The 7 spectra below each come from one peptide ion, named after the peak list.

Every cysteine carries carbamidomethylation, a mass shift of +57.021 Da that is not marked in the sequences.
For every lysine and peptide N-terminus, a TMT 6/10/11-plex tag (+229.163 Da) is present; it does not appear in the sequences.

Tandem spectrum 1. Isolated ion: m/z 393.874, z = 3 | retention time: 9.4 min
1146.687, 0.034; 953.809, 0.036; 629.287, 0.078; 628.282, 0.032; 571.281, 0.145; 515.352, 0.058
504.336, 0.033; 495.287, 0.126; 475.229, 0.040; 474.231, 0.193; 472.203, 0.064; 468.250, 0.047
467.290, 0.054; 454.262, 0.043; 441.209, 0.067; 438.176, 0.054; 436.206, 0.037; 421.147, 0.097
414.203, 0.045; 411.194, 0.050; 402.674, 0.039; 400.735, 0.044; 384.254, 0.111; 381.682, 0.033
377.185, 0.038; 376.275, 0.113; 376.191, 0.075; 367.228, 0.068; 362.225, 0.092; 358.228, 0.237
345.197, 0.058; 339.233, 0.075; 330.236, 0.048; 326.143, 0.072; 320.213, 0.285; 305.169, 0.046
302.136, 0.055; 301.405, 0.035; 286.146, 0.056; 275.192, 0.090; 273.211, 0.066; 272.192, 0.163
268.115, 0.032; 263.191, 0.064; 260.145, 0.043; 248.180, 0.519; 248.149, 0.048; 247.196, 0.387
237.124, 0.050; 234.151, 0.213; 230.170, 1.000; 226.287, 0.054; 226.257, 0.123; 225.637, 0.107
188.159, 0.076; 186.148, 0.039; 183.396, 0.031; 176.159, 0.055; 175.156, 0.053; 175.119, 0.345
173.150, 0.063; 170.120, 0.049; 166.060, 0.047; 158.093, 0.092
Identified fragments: whole tag at 230.170; y1+ at 175.119; b1+ at 358.228; y4+ at 474.231; y5+ at 571.281; b2+ at 495.287; y1-NH3+ at 158.093; y5++ at 286.146; a2+ at 467.290; a1+ at 330.236; b2++ at 248.149; b3++ at 305.169; y3+ at 377.185
Sequence: QHNPPSDR
Estimated confidence: 99%
Modified residues: only the fixed ones; Calculated mass: 1178.5995 Da; Neutral mass: 1178.600 Da; Stretches of unproven order: S6-D7

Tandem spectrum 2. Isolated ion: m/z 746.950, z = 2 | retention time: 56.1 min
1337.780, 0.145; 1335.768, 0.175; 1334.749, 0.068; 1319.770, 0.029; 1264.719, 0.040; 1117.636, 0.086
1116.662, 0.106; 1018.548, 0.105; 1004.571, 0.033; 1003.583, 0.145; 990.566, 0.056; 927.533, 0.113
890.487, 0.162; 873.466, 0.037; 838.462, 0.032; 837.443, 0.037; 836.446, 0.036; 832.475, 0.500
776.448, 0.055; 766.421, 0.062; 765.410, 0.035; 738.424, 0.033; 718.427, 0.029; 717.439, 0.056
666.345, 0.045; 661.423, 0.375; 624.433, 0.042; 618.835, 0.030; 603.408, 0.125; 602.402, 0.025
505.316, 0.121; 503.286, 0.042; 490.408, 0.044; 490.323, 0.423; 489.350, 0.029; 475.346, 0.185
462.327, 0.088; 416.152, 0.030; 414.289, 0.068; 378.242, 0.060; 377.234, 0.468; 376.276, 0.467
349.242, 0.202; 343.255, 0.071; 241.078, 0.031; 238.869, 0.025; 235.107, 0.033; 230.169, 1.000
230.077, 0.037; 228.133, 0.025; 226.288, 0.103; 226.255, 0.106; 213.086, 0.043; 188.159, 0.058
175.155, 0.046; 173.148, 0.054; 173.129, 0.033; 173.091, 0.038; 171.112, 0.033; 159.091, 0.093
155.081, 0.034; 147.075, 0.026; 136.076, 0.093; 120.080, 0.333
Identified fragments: whole tag at 230.169; b5+ at 832.475; b1+ at 377.234; y1+ at 376.276; b2+ at 490.323; y3+ at 661.423; immonium F at 120.080; a1+ at 349.242; y2+ at 475.346; y5+ at 890.487; y6+ at 1003.583; b3+ at 603.408; y7+ at 1116.662; b6+ at 1018.548; immonium W at 159.091; a2+ at 462.327; b7+ at 1117.636; a6+ at 990.566; b4+ at 717.439; y4+ at 776.448; int. ND at 230.077; y5-NH3+ at 873.466; prec-NH3++ at 738.424; int. IN at 228.133
Sequence: FIINDWVK
Estimated confidence: 99%
Modified residues: only the fixed ones; Calculated mass: 1491.8855 Da; Neutral mass: 1491.885 Da; Stretches of unproven order: none

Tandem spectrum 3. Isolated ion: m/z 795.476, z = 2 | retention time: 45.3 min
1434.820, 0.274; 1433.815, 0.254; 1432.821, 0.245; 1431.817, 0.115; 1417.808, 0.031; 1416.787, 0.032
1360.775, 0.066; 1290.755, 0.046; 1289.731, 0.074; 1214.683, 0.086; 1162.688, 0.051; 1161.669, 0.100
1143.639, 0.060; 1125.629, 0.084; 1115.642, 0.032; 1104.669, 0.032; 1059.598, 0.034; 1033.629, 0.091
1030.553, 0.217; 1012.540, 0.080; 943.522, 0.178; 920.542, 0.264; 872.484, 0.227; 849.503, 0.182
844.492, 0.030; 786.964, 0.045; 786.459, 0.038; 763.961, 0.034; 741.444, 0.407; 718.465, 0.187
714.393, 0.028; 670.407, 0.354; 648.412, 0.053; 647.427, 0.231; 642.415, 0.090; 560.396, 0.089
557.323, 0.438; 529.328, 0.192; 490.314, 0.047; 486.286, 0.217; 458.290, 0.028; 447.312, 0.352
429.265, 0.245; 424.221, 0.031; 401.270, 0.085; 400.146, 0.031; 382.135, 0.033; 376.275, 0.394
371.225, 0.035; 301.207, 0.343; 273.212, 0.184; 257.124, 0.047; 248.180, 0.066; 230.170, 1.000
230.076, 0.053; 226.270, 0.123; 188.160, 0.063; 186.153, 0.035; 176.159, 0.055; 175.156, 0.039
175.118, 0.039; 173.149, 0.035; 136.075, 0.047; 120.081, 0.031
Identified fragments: whole tag at 230.170; b4+ at 557.323; b6+ at 741.444; y1+ at 376.275; b5+ at 670.407; y2+ at 447.312; b1+ at 301.207; y7+ at 920.542; b2+ at 429.265; y4+ at 647.427; b7+ at 872.484; b9+ at 1030.553; b3+ at 486.286; a4+ at 529.328; y5+ at 718.465; a1+ at 273.212; y6+ at 849.503; b8+ at 943.522; y8+ at 1033.629; a5+ at 642.415; y3+ at 560.396; b11+ at 1214.683; a2+ at 401.270; b10-H2O+ at 1125.629; b9-H2O+ at 1012.540; y11+ at 1289.731; b10+ at 1143.639; int. QGA at 257.124; prec-NH3++ at 786.964; y9+ at 1104.669; a10+ at 1115.642; a7+ at 844.492; a3+ at 458.290
Sequence: AQGAIAMASIAK
Estimated confidence: 99%
Modified residues: only the fixed ones; Calculated mass: 1588.9376 Da; Neutral mass: 1588.937 Da; Stretches of unproven order: none

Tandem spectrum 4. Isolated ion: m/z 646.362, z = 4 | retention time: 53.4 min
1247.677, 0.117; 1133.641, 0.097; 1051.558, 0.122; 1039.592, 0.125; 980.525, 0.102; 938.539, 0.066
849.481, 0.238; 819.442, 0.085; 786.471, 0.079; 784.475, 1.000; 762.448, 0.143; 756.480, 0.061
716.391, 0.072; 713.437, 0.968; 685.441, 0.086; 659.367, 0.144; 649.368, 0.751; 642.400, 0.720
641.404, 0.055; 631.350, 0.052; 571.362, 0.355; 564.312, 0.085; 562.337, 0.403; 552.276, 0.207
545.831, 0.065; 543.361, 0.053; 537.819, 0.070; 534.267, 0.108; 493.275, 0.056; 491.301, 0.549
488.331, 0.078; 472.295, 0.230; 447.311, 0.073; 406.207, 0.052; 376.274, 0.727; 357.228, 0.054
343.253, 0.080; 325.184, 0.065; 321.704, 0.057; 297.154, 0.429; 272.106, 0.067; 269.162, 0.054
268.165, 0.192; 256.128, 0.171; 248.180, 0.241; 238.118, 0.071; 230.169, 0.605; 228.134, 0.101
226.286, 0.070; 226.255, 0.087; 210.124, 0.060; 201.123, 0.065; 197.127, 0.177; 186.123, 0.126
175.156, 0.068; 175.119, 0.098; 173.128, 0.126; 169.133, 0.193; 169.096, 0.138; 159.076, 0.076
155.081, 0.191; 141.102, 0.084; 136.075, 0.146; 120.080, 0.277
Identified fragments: b6+ at 784.475; b5+ at 713.437; y4+ at 649.368; y1+ at 376.274; b4+ at 642.400; whole tag at 230.169; y2+ at 491.301; int. PAQ at 297.154; y3+ at 562.337; b3+ at 571.362; y6+ at 849.481; b2+ at 472.295; int. PGTPAQ at 552.276; int. PV-CO at 169.133; int. PVA at 268.165; int. PG at 155.081; int. PV at 197.127; int. PGT at 256.128; y5+ at 762.448; int. AP at 169.096; int. SL-CO at 173.128; b9+ at 1039.592; y8+ at 1051.558; y10+ at 1247.677; y7+ at 980.525; a5+ at 685.441; int. PAQPVA at 564.312; int. AP-CO at 141.102; b1+ at 343.253; int. GT at 159.076; int. PGT-H2O at 238.118; b8+ at 938.539; int. SL at 201.123; y4++ at 325.184; a6+ at 756.480; int. PAQPV at 493.275; a3+ at 543.361; y4-H2O+ at 631.350
Sequence: LEVAAAPGTPAQPVAMSLSADK
Estimated confidence: 99%
Modified residues: only the fixed ones; Calculated mass: 2581.4191 Da; Neutral mass: 2581.419 Da; Stretches of unproven order: P7-G8, P10-Q12, P13-V14

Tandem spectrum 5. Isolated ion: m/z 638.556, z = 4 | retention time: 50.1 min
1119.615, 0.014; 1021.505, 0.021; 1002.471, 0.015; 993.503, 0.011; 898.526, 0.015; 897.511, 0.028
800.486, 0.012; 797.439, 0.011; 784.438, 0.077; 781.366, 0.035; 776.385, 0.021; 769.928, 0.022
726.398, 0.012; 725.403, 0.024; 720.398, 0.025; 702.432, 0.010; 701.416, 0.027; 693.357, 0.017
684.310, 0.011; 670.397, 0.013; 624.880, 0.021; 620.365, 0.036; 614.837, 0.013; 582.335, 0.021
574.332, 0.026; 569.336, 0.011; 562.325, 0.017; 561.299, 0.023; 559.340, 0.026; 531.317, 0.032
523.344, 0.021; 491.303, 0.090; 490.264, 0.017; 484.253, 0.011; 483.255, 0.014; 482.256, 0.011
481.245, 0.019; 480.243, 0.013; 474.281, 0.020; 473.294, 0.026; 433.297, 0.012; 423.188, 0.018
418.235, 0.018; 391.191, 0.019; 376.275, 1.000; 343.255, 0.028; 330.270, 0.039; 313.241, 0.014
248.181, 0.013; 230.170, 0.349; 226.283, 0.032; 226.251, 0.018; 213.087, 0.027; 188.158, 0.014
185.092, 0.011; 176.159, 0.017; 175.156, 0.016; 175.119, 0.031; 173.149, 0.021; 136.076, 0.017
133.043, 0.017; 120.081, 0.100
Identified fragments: whole tag at 230.170; immonium F at 120.081; b3+ at 531.317; y1+ at 175.119; b5+ at 701.416; y5+ at 561.299; y7+ at 776.385; y3+ at 391.191; b2+ at 418.235; y4+ at 490.264; immonium C(cam) at 133.043; b9+ at 1119.615; b6+ at 800.486
Sequence: GMLLGVFDGHAGCACSQAVSER
Estimated confidence: 90%
Modified residues: only the fixed ones; Calculated mass: 2550.1980 Da; Neutral mass: 2550.195 Da; Stretches of unproven order: G1-M2, L4-G5, F7-G9, H10-C15, S16-Q17, S20-E21

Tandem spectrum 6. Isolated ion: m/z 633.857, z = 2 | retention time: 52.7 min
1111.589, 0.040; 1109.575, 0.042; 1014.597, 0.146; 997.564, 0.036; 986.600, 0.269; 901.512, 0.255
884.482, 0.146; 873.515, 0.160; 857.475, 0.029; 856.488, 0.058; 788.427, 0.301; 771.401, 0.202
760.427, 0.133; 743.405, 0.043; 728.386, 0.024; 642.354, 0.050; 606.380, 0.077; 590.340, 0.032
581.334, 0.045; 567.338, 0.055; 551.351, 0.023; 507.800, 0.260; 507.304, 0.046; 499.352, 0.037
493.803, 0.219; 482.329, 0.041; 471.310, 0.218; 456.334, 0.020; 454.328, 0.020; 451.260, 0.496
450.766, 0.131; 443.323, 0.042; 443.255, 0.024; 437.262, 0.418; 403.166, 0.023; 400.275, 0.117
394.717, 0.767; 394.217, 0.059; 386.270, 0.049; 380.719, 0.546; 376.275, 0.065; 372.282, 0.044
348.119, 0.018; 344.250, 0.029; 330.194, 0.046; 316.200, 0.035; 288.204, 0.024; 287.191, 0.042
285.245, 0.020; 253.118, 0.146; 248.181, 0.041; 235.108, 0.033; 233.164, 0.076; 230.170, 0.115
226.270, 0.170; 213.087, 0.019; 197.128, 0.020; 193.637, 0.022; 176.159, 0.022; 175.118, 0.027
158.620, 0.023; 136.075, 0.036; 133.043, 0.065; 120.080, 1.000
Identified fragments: immonium F at 120.080; b4++ at 394.717; b5++ at 451.260; b4+ at 788.427; a6+ at 986.600; b6++ at 507.800; b5+ at 901.512; b4-NH3+ at 771.401; a5+ at 873.515; y2+ at 253.118; b5-NH3+ at 884.482; b6+ at 1014.597; a4+ at 760.427; whole tag at 230.170; immonium C(cam) at 133.043; b3-NH3+ at 642.354; b1+ at 386.270; b7++ at 581.334; b2-NH3+ at 482.329; b2+ at 499.352; b6-NH3+ at 997.564; y2-H2O+ at 235.108; int. ICE at 403.166
Sequence: RICELLFS
Estimated confidence: 95%
Modified residues: only the fixed ones; Calculated mass: 1265.7005 Da; Neutral mass: 1265.699 Da; Stretches of unproven order: C3-E4

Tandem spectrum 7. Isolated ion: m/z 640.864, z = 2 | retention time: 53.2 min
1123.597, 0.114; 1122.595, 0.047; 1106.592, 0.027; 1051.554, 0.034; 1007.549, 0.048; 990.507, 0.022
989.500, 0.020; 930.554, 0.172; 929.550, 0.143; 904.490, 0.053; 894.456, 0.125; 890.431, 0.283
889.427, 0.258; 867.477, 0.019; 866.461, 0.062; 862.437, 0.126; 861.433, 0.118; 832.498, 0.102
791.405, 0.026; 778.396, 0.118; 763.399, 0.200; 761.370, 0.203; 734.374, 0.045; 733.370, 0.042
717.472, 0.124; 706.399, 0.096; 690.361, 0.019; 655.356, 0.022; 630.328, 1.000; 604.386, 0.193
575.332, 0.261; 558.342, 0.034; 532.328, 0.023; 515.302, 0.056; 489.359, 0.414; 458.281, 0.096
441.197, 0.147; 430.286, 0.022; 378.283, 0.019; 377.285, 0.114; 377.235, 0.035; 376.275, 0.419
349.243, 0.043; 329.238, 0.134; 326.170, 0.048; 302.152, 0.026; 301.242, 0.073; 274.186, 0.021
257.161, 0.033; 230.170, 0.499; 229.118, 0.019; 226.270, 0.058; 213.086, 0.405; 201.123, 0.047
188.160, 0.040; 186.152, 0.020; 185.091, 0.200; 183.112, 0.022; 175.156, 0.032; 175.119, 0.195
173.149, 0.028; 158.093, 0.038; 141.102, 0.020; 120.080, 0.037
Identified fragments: whole tag at 230.170; y5+ at 575.332; y1+ at 175.119; b6+ at 894.456; b4+ at 706.399; a6+ at 866.461; y8+ at 904.490; b7+ at 1007.549; a1+ at 349.243; y1-NH3+ at 158.093; immonium F at 120.080; b1+ at 377.235; y2-NH3+ at 257.161; y7+ at 791.405; y2+ at 274.186; y6+ at 690.361
Sequence: FLTDGMLVR
Estimated confidence: 90%
Modified residues: only the fixed ones; Calculated mass: 1279.7161 Da; Neutral mass: 1279.713 Da; Stretches of unproven order: G5-M6

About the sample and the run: Organism(s): Homo sapiens. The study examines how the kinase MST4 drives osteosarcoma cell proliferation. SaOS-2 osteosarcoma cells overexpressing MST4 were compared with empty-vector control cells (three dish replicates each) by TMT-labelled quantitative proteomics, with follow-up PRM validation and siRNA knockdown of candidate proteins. Sample conditions: strain: SaOS-2; material: osteosarcoma cells; tmt mix: MST4 overexpression and empty vector control, three replicates each. Proteins were cut into peptides with trypsin. For these measurements the instrument was Orbitrap Fusion and fragmentation was done by HCD.